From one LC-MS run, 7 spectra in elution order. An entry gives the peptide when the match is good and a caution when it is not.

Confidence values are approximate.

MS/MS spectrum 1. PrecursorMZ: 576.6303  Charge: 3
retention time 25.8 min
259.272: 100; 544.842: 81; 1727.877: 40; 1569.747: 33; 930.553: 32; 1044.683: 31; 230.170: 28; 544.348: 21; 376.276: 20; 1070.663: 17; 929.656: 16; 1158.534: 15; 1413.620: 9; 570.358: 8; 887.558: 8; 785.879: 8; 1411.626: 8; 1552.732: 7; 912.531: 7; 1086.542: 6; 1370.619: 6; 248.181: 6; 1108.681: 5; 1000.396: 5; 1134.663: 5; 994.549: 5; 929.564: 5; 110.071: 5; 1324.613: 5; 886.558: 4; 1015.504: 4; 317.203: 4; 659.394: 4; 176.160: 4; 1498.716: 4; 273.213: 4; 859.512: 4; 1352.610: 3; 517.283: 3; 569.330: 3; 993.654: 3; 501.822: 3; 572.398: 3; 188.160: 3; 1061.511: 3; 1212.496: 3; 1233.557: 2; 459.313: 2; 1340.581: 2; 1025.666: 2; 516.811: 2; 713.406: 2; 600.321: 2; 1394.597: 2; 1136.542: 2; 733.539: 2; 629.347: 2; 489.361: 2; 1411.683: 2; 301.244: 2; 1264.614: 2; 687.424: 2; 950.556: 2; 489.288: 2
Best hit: no peptide assigned

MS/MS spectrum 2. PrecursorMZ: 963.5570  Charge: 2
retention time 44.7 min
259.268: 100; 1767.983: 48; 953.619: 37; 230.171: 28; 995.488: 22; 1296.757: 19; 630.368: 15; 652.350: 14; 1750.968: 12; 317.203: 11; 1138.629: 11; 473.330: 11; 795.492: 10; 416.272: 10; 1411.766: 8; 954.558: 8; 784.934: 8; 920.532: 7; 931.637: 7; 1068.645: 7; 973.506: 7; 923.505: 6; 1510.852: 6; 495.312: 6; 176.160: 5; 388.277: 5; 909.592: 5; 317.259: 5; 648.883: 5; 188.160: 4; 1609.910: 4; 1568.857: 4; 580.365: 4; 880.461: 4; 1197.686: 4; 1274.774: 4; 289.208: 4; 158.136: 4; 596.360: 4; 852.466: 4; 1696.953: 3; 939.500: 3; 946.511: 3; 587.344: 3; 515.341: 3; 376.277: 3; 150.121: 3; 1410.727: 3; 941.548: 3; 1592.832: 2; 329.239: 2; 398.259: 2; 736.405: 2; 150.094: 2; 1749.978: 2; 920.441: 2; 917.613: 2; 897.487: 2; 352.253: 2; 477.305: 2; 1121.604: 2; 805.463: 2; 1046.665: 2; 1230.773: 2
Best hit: (+229.16)-SVVDVEDTK(+229.16)PK(+229.16) with a sodium ion in place of a proton (+21.982 Da) (unlocalised) 0.90
What each peak is: 376.277 [y1]; 473.330 [y2]; 931.637 [y4]; 1068.645 [y5]; 1197.686 [y6]; 1296.757 [y7]; 648.883 [y7 2+]; 1510.852 [y9]; 1609.910 [y10]; 805.463 [y10 2+]; 317.203 [b1]; 416.272 [b2]; 515.341 [b3]; 630.368 [b4]; 995.488 [b7]; 398.259 [b2-H2O]; 289.208 [a1]; 388.277 [a2]; 954.558 [parent-H2O 2+]; 230.171 [cleaved tag]

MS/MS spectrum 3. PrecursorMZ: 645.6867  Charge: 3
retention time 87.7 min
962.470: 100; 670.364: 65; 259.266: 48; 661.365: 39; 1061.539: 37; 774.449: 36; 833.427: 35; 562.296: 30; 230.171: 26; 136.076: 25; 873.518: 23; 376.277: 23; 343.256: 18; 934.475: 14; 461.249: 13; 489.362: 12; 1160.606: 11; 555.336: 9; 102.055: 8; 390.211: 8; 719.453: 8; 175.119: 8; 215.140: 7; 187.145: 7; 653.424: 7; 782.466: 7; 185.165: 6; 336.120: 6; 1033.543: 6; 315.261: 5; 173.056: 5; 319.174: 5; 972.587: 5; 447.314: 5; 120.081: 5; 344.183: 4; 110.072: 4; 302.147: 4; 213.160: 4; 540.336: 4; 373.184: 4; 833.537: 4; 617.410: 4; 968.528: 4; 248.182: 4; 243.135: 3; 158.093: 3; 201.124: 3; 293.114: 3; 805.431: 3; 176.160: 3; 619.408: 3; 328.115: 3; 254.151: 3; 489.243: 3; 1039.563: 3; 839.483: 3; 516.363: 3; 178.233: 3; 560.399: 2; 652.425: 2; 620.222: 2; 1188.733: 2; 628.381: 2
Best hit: (+229.16)-LPDDYEVVIVTAAGSR as its M+1 isotope 0.99
Monoisotopic mass: 1933.0359 Da; Bond coverage: 13 of 15; Order taken from the database: P2-D3, G14-S15
What each peak is: 175.119 [y1]; 319.174 [y3]; 390.211 [y4]; 461.249 [y5]; 562.296 [y6]; 661.365 [y7]; 774.449 [y8]; 873.518 [y9]; 972.587 [y10]; 343.256 [b1]; 555.336 [b3]; 670.364 [b4]; 833.427 [b5]; 962.470 [b6]; 1061.539 [b7]; 1160.606 [b8]; 158.093 [y1-NH3]; 302.147 [y3-NH3]; 373.184 [y4-NH3]; 315.261 [a1]; 805.431 [a5]; 934.475 [a6]; 1033.543 [a7]; 185.165 [int VI-CO]; 201.124 [int VT]; 213.160 [int VI]; 293.114 [int YE]; 328.115 [int PDD]; 620.222 [int PDDYE]; 102.055 [imm E]; 136.076 [imm Y]; 230.171 [cleaved tag]

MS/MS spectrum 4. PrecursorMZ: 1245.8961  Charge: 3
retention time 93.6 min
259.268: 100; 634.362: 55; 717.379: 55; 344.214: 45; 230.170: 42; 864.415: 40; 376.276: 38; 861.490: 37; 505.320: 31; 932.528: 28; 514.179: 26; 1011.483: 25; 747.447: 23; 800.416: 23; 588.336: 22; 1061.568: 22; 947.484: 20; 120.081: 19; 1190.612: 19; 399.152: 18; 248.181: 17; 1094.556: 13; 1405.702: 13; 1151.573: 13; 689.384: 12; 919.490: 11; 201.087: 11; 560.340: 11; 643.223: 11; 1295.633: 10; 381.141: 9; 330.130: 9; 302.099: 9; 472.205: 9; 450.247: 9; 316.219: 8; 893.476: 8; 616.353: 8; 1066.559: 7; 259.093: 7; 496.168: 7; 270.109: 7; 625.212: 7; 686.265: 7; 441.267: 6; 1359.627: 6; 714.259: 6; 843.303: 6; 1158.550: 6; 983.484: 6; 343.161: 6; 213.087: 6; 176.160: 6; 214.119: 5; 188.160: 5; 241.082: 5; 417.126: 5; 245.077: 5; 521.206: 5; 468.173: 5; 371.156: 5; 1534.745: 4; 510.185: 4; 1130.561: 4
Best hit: (+229.16)-NPFEM(+15.99)FFGGSQPN(+0.98)GEDEAESQEEANIEEK(+229.16) as its M+1 isotope 0.85; else another sequence or form 0.15
Monoisotopic mass: 3733.6619 Da; Bond coverage: 18 of 28; Order taken from the database: G8-S10, Q11-A18, S20-Q21
What each peak is: 376.276 [y1]; 505.320 [y2]; 634.362 [y3]; 747.447 [y4]; 861.490 [y5]; 932.528 [y6]; 1061.568 [y7]; 1190.612 [y8]; 1405.702 [y10]; 1534.745 [y11]; 344.214 [b1]; 441.267 [b2]; 588.336 [b3]; 717.379 [b4]; 864.415 [b5]; 1011.483 [b6]; 1158.550 [b7]; 1359.627 [b10]; 616.353 [y3-H2O]; 800.416 [b5-CH4SO]; 947.484 [b6-CH4SO]; 1094.556 [b7-CH4SO]; 1151.573 [b8-CH4SO]; 1295.633 [b10-CH4SO]; 316.219 [a1]; 560.340 [a3]; 689.384 [a4]; 983.484 [a6]; 1130.561 [a7]; 201.087 [int EA]; 213.087 [int PN(+0.98)]; 241.082 [int EE-H2O]; 245.077 [int ED]; 259.093 [int EE]; 270.109 [int PN(+0.98)G]; 302.099 [int N(+0.98)GE]; 330.130 [int EAE]; 399.152 [int PN(+0.98)GE]; 417.126 [int N(+0.98)GED]; 514.179 [int PN(+0.98)GED]; 521.206 [int PFEM(+15.99)]; 643.223 [int PN(+0.98)GEDE]; 120.081 [imm F]; 230.170 [cleaved tag]

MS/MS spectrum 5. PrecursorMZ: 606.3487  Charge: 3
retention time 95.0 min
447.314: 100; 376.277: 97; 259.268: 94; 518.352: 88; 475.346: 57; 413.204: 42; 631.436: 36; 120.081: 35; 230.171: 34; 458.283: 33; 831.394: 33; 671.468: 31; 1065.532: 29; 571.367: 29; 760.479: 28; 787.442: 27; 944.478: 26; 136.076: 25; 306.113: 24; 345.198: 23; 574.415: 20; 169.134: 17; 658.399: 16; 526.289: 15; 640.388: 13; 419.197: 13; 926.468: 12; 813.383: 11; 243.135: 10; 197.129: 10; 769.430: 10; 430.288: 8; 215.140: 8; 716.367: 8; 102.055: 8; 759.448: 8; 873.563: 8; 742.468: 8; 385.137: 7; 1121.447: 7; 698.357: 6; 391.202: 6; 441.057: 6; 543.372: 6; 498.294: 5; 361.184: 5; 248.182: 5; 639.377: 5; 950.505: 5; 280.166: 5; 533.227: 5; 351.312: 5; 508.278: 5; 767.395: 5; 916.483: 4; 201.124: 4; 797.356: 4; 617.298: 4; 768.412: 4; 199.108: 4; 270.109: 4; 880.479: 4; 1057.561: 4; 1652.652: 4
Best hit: TGM(+15.99)LPTVDIIELAAK(+229.16) 0.99
Monoisotopic mass: 1816.0219 Da; Precursor mass error: +1.3 ppm; Bond coverage: 11 of 14; Order taken from the database: T1-M3, P5-T6
What each peak is: 376.277 [y1]; 447.314 [y2]; 518.352 [y3]; 631.436 [y4]; 760.479 [y5]; 873.563 [y6]; 306.113 [b3]; 419.197 [b4]; 617.298 [b6]; 716.367 [b7]; 831.394 [b8]; 944.478 [b9]; 1057.561 [b10]; 430.288 [y2-NH3]; 742.468 [y5-H2O]; 698.357 [b7-H2O]; 767.395 [b8-CH4SO]; 813.383 [b8-H2O]; 880.479 [b9-CH4SO]; 926.468 [b9-H2O]; 391.202 [a4]; 916.483 [a9]; 199.108 [int PT]; 201.124 [int TV]; 215.140 [int IE-CO]; 243.135 [int IE]; 413.204 [int PTVD]; 526.289 [int PTVDI]; 639.377 [int PTVDII]; 102.055 [imm E]; 230.171 [cleaved tag]

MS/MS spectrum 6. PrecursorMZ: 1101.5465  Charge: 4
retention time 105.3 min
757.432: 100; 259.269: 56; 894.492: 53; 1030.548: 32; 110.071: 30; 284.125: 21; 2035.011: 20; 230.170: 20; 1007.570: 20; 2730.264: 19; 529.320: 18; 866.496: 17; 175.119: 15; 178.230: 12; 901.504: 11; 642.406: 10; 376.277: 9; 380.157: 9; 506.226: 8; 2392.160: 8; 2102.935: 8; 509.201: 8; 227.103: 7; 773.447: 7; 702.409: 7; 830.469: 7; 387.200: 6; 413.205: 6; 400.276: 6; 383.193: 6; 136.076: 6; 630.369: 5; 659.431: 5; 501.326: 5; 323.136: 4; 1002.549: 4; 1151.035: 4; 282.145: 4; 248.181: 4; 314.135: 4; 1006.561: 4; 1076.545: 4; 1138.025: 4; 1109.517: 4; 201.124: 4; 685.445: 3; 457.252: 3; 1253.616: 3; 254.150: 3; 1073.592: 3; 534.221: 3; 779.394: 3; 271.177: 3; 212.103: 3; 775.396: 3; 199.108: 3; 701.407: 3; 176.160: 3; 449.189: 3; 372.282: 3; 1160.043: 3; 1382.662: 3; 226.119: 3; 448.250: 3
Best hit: (+229.16)-GIEIDHLPESGYVEQLIEDNYLSPFPQVQ(+0.98)STERPDR as its M+2 isotope 0.35; else (+229.16)-GIEIDHLPESGYVEQLIEDNYLSPFPQ(+0.98)VQSTERPDR as its M+2 isotope 0.35; else (+229.16)-GIEIDHLPESGYVEQLIEDN(+0.98)YLSPFPQVQSTERPDR as its M+2 isotope 0.15; else another sequence or form 0.15
What each peak is (best match): 175.119 [y1]; 387.200 [y3]; 779.394 [y13 2+]; 2035.011 [y17]; 2392.160 [y20]; 400.276 [b2]; 529.320 [b3]; 642.406 [b4]; 757.432 [b5]; 894.492 [b6]; 1007.570 [b7]; 372.282 [a2]; 501.326 [a3]; 866.496 [a6]; 199.108 [int PE-CO]; 201.124 [int LS]; 226.119 [int PQ]; 227.103 [int PE]; 314.135 [int PES]; 506.226 [int DNYL]; 534.221 [int PESGY]; 110.071 [imm H]; 136.076 [imm Y]; 230.170 [cleaved tag]

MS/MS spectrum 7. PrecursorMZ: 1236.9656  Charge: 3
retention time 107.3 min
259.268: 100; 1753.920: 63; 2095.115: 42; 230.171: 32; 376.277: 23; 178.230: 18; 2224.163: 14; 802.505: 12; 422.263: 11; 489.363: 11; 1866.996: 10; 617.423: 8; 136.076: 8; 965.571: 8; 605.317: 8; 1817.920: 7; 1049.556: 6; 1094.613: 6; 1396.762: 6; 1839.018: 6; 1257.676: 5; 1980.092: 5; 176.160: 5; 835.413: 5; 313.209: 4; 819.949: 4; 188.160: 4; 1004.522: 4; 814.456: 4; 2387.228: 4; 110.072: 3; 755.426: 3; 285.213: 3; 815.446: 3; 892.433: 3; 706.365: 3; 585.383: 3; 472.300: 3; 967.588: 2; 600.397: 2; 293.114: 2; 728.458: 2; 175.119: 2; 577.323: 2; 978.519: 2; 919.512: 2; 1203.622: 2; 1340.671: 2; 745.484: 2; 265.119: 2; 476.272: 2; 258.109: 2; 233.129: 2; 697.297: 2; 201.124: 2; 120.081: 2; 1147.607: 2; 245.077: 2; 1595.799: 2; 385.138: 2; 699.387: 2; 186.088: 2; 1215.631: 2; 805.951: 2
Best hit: (+229.16)-M(+15.99)YETEGFK(+229.16)LEDILDEYYEYGQQIK(+229.16) as its M+1 isotope 0.90
Monoisotopic mass: 3706.8573 Da; Bond coverage: 9 of 23; Order taken from the database: M1-D11, I12-Y16
What each peak is: 376.277 [y1]; 489.363 [y2]; 617.423 [y3]; 745.484 [y4]; 802.505 [y5]; 965.571 [y6]; 1094.613 [y7]; 1257.676 [y8]; 1817.920 [b11]; 600.397 [y3-NH3]; 728.458 [y4-NH3]; 476.272 [b2-CH4SO]; 605.317 [b3-CH4SO]; 706.365 [b4-CH4SO]; 835.413 [b5-CH4SO]; 892.433 [b6-CH4SO]; 1396.762 [b8-CH4SO]; 1753.920 [b11-CH4SO]; 1866.996 [b12-CH4SO]; 1980.092 [b13-CH4SO]; 2095.115 [b14-CH4SO]; 2224.163 [b15-CH4SO]; 2387.228 [b16-CH4SO]; 120.081 [imm F]; 136.076 [imm Y]; 230.171 [cleaved tag]

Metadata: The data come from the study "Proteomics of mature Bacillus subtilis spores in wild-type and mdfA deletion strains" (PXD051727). The biological material was derived from Bacillus subtilis PY79. Conditions of this sample: strain: PY79; material: mature spores; extract: high pH reversed-phase peptide fraction; fraction: 3. Cleavage enzyme: trypsin. Instrument of acquisition: Orbitrap Fusion.